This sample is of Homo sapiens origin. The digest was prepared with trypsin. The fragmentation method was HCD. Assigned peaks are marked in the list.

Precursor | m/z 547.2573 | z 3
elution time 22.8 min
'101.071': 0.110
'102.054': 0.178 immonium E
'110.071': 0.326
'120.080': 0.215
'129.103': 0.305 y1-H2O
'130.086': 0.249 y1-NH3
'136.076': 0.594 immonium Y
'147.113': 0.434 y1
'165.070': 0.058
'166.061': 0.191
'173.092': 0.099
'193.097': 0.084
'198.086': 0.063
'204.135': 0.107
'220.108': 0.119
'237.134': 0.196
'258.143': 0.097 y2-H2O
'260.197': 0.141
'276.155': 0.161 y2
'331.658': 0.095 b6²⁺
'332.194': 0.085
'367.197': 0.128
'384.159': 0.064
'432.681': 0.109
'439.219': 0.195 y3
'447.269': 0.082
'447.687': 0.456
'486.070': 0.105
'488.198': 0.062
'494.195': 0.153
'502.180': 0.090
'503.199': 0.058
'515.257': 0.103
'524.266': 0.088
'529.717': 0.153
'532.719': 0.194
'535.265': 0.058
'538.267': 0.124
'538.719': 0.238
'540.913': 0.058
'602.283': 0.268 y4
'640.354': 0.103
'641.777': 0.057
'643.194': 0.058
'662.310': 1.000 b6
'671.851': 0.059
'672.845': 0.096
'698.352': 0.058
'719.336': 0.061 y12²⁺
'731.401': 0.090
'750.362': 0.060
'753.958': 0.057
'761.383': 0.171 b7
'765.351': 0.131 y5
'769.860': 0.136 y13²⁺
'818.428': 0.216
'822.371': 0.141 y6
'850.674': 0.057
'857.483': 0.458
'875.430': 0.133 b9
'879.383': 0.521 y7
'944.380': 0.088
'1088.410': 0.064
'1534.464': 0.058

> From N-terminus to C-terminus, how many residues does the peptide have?
The peptide is 14 residues long.

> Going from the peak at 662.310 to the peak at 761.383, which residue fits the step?
The gap equals 99.073 and corresponds to valine (V), which has a residue mass of 99.068.

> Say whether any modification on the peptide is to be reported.
None.

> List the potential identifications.
TTRTSDVGGYYYEK
Match confidence: very high

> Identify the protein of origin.
Microtubule-associated protein 1B (MAP1B, P46821), residues 1895 to 1908.

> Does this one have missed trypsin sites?
The missed-cleavage count is 1, with no cut after R3.